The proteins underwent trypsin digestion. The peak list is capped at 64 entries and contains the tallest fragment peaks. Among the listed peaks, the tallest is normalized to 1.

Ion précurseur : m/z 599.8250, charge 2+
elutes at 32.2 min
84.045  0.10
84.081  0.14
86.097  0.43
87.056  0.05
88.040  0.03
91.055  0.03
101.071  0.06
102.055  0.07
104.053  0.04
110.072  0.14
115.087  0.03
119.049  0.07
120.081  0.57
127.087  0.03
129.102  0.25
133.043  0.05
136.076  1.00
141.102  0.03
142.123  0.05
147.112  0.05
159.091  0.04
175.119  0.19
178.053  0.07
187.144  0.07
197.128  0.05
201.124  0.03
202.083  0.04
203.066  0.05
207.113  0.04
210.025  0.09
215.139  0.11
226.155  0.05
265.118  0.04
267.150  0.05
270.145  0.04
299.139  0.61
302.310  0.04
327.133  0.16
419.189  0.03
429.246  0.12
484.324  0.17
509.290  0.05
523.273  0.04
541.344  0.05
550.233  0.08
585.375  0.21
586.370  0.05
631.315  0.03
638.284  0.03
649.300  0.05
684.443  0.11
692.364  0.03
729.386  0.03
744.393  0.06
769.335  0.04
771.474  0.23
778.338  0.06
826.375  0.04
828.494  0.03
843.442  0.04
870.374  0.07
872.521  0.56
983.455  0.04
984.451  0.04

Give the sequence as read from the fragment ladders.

For the precursor at m/z 599.8250 in charge state 2+, the neutral mass is 1197.635 Da.

y series, reading in from the C-terminus, initial value water plus a proton (19.018):
y1 175.119: +156.101 = R
y(n) 484.324: +309.205 = unidentified residues
y(n) 585.375: +101.051 = T
y(n) 684.443: +99.068 = V
y(n) 771.474: +87.031 = S
y(n) 872.521: +101.047 = T
How far from the last y ion to MH+? 326.12 = maybe Y + Y

These steps get as far as {326.12}TSVT{309.205}R, leaving the gaps open.

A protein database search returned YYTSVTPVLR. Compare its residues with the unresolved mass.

Gap 326.12 -> YY (326.127)
Gap 309.205 -> PVL (309.205)
The whole peptide comes to 1197.639 Da, against 1197.635 measured.

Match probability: 0.99
Annotated peaks: 86.097 is Imm-L/I, 136.076 is Imm-Y, 175.119 is y1, 197.128 is internal PV, 201.124 is internal VT, 265.118 is internal YT, 299.139 is a2, 327.133 is b2, 484.324 is y4, 509.290 is y9-18^2+, 585.375 is y5, 684.443 is y6, 771.474 is y7, 872.521 is y8